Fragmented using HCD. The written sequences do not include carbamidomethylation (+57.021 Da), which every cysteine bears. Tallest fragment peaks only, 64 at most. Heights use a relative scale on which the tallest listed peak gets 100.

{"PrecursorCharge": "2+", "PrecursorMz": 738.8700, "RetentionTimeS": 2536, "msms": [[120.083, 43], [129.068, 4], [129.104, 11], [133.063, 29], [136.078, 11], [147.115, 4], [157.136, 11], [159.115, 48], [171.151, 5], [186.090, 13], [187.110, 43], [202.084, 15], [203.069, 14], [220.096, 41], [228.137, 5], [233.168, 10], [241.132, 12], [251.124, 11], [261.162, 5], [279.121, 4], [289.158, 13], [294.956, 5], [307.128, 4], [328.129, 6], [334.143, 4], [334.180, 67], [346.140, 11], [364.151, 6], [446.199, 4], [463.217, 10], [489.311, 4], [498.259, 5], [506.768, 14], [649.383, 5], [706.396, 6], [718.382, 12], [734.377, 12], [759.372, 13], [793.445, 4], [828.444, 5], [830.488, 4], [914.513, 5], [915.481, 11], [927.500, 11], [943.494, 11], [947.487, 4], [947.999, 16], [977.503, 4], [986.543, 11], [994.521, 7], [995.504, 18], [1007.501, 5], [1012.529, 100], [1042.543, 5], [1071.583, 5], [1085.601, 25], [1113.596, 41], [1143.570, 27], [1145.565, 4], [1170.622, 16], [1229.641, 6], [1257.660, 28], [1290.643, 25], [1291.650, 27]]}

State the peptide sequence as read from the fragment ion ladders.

Since the precursor at m/z 738.8700 has charge 2+, its neutral mass is 1475.725 Da.

y-ion series, C-terminus onward, starting at 19.018 (water plus a proton):
y1 133.063: +114.045 = N
y2 220.096: +87.033 = S
y3 307.128: +87.032 = S
y4 364.151: +57.023 = G
y5 463.217: +99.066 = V
y 759.372: +296.155 = a gap of unknown composition
y 915.481: +156.109 = R
y 1012.529: +97.048 = P
y 1143.570: +131.041 = M
y 1290.643: +147.073 = F
Final y -> MH+: 186.09 = a gap consistent with W, or S + V

b series, reading in from the N-terminus, initial value a proton (1.007):
b2 187.110: +186.103 = a gap consistent with S + V
b3 334.180: +147.070 = F
b 718.382: +384.202 = a gap of unknown composition
b 943.494: +225.112 = a gap consistent with P + Q
b 1113.596: +170.102 = a gap consistent with A + V, or G + L/I
b 1170.622: +57.026 = G
b 1257.660: +87.038 = S
MH+ less water exceeds the last b ion by 201.06, corresponding to a gap consistent with N + S

The complement of y 463.217 lies 71.03 from b 943.494: A

These singly charged ions give only part of the sequence: {186.103}FMPR{225.112}AVGSSN.

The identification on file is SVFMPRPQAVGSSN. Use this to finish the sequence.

186.103 Da is SV, whose residues add up to 186.100.
225.112 Da is PQ, whose residues add up to 225.111.
Its calculated mass is 1475.719 Da, and the precursor gives 1475.725.

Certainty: 99%
Ions assigned:
mz,ion
133.063,y1
220.096,y2
307.128,y3
364.151,y4
463.217,y5
759.372,y8
915.481,y9
1012.529,y10
506.768,y10^2+
1143.570,y11
1290.643,y12
187.110,b2
334.180,b3
718.382,b6
943.494,b8
1113.596,b10
1170.622,b11
1257.660,b12
202.084,y2-18
203.069,y2-17
346.140,y4-18
994.521,y10-18
995.504,y10-17
498.259,y10-17^2+
159.115,a2
1085.601,a10
228.137,internal AVG
251.124,internal FM-28
279.121,internal FM
649.383,internal PRPQAV
120.083,immonium F
1291.650,y12 iso1